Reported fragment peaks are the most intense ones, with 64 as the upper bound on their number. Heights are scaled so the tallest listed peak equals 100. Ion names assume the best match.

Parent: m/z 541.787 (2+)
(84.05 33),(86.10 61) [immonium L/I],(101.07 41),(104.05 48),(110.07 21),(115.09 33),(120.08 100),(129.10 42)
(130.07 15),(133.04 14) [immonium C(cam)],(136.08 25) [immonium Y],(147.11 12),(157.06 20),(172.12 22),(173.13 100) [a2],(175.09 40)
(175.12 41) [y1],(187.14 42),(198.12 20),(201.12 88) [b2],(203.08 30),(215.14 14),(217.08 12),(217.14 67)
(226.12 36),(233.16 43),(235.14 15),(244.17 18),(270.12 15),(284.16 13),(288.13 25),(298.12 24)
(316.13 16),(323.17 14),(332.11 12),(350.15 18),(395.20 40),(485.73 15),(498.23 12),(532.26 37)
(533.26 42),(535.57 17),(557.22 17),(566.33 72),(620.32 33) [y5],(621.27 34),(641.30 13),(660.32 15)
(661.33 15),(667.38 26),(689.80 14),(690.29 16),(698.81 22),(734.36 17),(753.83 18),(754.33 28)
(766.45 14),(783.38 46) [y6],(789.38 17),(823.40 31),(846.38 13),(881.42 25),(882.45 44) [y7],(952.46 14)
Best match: SIVYC[Carbamidomethyl]TAIR
Certainty: fairly confident, 95%
Elemental formula: C47H79N13O14S | Calculated mass: 1081.5590 Da | Matched intensity: 24% | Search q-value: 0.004 | Protein's organism: Psylliodes chrysocephalus | Stretches of unproven order: S1-I2, C5-I8

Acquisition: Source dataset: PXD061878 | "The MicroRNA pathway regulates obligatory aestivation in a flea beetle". Source species: Psylliodes chrysocephalus. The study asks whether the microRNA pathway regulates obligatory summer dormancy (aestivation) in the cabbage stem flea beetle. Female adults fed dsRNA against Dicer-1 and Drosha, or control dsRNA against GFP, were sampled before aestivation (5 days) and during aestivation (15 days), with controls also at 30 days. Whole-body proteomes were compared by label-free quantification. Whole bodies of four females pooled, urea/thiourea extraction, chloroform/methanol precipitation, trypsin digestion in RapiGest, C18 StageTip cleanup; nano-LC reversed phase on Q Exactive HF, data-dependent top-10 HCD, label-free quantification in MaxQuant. The sample: material: whole body, adult females (pool of 4). The protease used was trypsin. Method used for fragmentation: HCD.